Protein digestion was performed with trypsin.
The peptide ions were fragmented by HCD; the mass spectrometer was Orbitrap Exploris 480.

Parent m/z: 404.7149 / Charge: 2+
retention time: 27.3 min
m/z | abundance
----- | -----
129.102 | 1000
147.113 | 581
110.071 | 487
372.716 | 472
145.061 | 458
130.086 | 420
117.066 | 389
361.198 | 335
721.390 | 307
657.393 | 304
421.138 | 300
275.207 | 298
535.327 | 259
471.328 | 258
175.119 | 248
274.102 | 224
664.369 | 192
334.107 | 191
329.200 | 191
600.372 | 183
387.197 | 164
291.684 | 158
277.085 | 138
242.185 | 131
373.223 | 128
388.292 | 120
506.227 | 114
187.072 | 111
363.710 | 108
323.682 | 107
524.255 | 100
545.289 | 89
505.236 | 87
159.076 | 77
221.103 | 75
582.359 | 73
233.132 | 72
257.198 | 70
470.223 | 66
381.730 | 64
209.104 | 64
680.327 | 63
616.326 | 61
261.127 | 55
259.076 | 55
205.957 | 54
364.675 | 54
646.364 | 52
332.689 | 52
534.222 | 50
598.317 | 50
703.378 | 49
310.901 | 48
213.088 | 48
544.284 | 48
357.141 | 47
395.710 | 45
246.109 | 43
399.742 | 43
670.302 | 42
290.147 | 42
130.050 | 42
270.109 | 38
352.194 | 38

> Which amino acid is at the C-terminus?
Lysine, written K.

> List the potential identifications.
SGEM(+15.99)IKK
Match confidence: secure

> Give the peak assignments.
117.066 = a2, 129.102 = y1-18, 130.086 = y1-17, 145.061 = b2, 147.113 = y1, 159.076 = int. GE-28, 187.072 = int. GE, 233.132 = int. M(+15.99)I-28, 242.185 = int. IK, 246.109 = a3, 257.198 = y2-18, 259.076 = int. EM(+15.99)-18, 261.127 = int. M(+15.99)I, 274.102 = b3, 275.207 = y2, 277.085 = int. EM(+15.99), 323.682 = y5-18^2+, 329.200 = y6-64^2+, 332.689 = y5^2+, 334.107 = int. GEM(+15.99), 352.194 = y6-18^2+, 357.141 = b4-64, 361.198 = y6^2+, 372.716 = prec-64^2+, 388.292 = y3, 395.710 = prec-18^2+, 421.138 = b4, 470.223 = b5-64, 471.328 = y4-64, 506.227 = a5, 534.222 = b5, 535.327 = y4, 598.317 = b6-64, 600.372 = y5-64, 646.364 = y5-18, 657.393 = y6-64, 664.369 = y5, 703.378 = y6-18, 721.390 = y6

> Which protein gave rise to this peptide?
Far upstream element-binding protein 2 (Khsrp, Q3U0V1), residues 342 to 348.

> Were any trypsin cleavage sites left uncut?
1, after K6.